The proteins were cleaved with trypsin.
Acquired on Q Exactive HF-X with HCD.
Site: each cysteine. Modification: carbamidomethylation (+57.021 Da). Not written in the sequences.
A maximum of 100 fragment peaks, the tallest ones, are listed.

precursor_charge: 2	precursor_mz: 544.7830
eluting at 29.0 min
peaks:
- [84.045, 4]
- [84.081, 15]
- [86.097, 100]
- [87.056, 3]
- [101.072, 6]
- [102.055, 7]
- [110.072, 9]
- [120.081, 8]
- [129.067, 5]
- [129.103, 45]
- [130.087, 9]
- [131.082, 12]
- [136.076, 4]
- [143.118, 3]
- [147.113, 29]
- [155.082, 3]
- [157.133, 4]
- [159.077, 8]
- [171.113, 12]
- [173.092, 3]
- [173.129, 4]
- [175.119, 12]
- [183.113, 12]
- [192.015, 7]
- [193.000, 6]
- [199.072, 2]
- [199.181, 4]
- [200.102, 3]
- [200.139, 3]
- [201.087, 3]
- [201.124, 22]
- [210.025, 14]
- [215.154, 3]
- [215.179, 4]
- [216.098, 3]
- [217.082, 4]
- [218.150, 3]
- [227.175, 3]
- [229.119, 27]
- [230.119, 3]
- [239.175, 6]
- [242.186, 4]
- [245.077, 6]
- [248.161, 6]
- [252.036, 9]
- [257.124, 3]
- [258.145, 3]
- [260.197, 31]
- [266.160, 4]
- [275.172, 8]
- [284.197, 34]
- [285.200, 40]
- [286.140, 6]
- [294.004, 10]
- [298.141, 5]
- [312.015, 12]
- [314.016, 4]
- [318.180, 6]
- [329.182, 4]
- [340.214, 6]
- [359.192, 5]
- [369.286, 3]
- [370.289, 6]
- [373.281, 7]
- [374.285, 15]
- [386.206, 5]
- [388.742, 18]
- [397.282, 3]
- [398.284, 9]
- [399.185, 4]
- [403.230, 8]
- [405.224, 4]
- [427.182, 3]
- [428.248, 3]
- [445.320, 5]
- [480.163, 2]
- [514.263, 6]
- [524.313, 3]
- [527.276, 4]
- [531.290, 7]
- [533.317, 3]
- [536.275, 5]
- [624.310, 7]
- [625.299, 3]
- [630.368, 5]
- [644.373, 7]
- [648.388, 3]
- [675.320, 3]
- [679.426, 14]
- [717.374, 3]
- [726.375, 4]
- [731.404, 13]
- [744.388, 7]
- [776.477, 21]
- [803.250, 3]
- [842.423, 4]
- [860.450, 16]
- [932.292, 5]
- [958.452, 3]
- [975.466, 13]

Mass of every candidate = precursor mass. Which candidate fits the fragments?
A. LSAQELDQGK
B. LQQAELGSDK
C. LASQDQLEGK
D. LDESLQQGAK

Answer D: LDESLQQGAK.

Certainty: 99%
Fragment annotation: 84.045 = Imm-E-H2O, 84.081 = Imm-K-NH3, 86.097 = Imm-L/I, 101.072 = Imm-Q, 102.055 = Imm-E, 129.103 = y1-H2O, 130.087 = y1-NH3, 147.113 = y1, 200.139 = y2-H2O, 201.124 = a2, 218.150 = y2, 229.119 = b2, 257.124 = int. QGA, 258.145 = y3-NH3, 275.172 = y3, 329.182 = int. SLQ, 386.206 = y4-NH3, 403.230 = y4, 427.182 = b4-H2O, 514.263 = y5-NH3, 531.290 = y5, 536.275 = precursor-NH3²⁺, 644.373 = y6, 731.404 = y7, 860.450 = y8, 958.452 = y9-NH3, 975.466 = y9
Probably co-isolated: ADKLTQSLPPGLHKK (3+, m/z 544.99): 428.248 = b4, 679.426 = y6, 744.388 = b7, 776.477 = y7